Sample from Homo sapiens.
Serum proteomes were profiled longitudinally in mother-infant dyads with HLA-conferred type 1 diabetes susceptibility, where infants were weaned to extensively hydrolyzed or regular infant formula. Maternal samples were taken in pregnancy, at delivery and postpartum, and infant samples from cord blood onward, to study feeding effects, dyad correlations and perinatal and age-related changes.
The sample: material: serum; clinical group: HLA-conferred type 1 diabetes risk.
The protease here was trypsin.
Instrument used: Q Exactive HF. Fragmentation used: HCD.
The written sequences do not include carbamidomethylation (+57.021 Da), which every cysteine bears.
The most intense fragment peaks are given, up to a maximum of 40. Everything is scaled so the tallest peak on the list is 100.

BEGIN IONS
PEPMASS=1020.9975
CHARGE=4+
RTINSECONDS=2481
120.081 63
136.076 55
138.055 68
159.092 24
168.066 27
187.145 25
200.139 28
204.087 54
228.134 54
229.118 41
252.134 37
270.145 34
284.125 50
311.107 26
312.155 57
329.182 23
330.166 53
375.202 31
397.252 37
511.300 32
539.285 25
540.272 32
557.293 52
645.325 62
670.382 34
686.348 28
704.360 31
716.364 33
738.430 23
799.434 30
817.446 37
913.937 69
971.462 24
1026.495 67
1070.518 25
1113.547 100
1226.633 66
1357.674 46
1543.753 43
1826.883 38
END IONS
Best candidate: IDTINLFPATLFDAYM(+15.99)VAQNPGEWMLSCQNLNHLK (fairly confident, 90%)
Modified residues: oxidation on M16 | Formula: C183H278N46O54S3 | Mass error: +0.6 ppm | Residues the ladder does not order: I1-D2, I4-N5, P8-V17, A18-N20, P21-E23, S27-Q29, N30-L31, H33-K35
Marked peaks: F immonium 120.081, Y immonium 136.076, W immonium 159.092, int(IN-CO) 200.139, int(IN) 228.134, b2 229.118, int(PAT-H2O) 252.134, int(PAT) 270.145, int(PGE) 284.125, int(YM(+15.99)) 311.107, b3-H2O 312.155, int(TIN) 329.182, b3 330.166, int(NLF) 375.202, y3 397.252, y4 511.300, b5-H2O 539.285, b5-NH3 540.272, b5 557.293, int(PATLFD) 645.325, b6 670.382, y6 738.430, b7-H2O 799.434, b7 817.446, y15++ 913.937, y18++ 1070.518, y9 1113.547, y10 1226.633, y11 1357.674, y12 1543.753, y15 1826.883